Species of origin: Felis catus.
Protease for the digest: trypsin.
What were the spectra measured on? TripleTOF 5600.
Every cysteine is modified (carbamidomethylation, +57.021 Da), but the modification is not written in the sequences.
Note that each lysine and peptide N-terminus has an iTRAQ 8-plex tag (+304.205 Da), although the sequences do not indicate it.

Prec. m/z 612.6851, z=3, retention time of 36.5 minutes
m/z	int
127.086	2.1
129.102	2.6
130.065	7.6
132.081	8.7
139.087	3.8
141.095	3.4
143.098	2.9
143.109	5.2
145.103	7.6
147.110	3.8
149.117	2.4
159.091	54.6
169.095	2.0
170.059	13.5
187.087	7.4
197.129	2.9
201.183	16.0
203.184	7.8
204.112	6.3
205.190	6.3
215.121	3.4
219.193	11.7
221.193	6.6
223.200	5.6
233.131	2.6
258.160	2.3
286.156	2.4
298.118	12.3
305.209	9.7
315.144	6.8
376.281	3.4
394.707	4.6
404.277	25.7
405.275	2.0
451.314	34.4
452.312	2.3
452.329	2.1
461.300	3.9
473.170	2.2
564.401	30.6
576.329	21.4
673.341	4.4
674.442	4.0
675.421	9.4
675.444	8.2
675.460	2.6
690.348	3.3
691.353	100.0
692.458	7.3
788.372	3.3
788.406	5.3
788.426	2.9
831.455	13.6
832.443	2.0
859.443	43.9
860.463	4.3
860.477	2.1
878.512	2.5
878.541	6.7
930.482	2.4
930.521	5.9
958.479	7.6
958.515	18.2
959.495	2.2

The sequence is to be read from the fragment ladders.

With m/z 612.6851 and charge 3+, the precursor has a neutral mass of 1835.033 Da.

y series, C-terminal residue first, counted from water plus a proton (19.018):
y1 451.314: +432.296 = K(+304.21)
y2 564.401: +113.087 = L/I
y3 692.458: +128.057 = Q
y4 878.541: +186.083 = W
The last y ion falls 957.50 short of MH+, which corresponds to residues not identified by this step

We read the b series from the N-terminus, starting from a proton (1.007):
b1 404.277: +403.270 = V with the terminal +304.21
b2 461.300: +57.023 = G
b3 576.329: +115.029 = D
b4 691.353: +115.024 = D
b5 788.406: +97.053 = P
b6 859.443: +71.037 = A
b7 958.515: +99.072 = V

matched_peptide = VGDDPAVWQLK; calculated_mass = 1835.040 Da. Caveat: nothing in these steps tells L from I.

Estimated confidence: 0.99
Assignments: imm(W) (159.091), int. PA (169.095), int. VW-CO (258.160), int. VW (286.156), cleaved tag (305.209), int. WQ (315.144), a1 (376.281), b1 (404.277), y1 (451.314), b2 (461.300), y2 (564.401), b3 (576.329), b4-H2O (673.341), b4 (691.353), y3 (692.458), b5 (788.406), b6 (859.443), y4 (878.541), a7 (930.521), b7 (958.515)